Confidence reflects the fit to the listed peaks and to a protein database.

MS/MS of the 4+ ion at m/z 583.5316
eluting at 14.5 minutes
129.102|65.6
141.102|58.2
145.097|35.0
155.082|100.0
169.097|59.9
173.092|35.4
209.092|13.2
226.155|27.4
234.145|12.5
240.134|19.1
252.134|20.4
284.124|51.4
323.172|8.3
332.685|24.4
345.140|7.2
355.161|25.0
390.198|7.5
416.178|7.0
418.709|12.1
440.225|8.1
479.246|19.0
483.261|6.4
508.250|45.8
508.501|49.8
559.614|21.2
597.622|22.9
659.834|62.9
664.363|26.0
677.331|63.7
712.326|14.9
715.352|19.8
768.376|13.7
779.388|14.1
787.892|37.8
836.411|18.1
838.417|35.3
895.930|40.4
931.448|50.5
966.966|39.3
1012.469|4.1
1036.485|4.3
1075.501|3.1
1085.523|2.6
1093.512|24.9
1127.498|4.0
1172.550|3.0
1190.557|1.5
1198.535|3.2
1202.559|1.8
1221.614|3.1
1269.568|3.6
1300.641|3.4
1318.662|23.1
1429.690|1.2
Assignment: ATEPAADTGAQPKGAEGN[+0.9840]GKSSASK (very strong)
Matched intensity: 90% | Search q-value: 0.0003 | Protein match: Zinc finger CCCH domain-containing protein 4 (ZC3H4, Q9UPT8) | Species: Homo sapiens | Order taken from the database: A1-T2, G9-Q11, A15-E16, G19-K20, S21-A23, S24-K25
Identified fragments: b(2)-H2O+ at 155.08 | y(1)-H2O+ at 129.10 | y(22)+++ at 677.33 | y(14)++ at 659.83 | int. PA at 169.10 | int. PA-CO at 141.10 | b(3)-H2O+ at 284.12 | y(20)++ at 931.45 | y(22)++++ isotope at 508.50 | y(22)++++ at 508.25 | y(19)++ at 895.93 | y(21)++ at 966.97 | y(17)++ at 787.89 | b(2)+ at 173.09 | y(18)++ at 838.42 | a(2)+ at 145.10 | int. PK at 226.16 | y(7)+ at 664.36 | int. PAAD at 355.16 | y(12)+ at 1093.51 | y(7)++ at 332.69 | y(14)+ at 1318.66 | y(19)+++ at 597.62 | y(15)-NH3++ at 715.35 | int. PAA at 240.13 | y(5)+ at 479.25 | y(9)+ at 836.41 | y(8)+ at 779.39 | y(2)+ at 234.15 | y(9)++ at 418.71 | y(14)+++ at 440.23 | y(8)++ at 390.20 | int. ADTG at 345.14 | y(11)+ at 1036.49 | y(14)-H2O+ at 1300.64 | y(13)+ at 1221.61 | y(12)-H2O+ at 1075.50 | y(15)-NH3+ at 1429.69

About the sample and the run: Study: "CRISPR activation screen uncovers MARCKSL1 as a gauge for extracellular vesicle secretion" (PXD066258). The specimen is from Homo sapiens. Protein cleavage by trypsin. Fragmentation technique: HCD.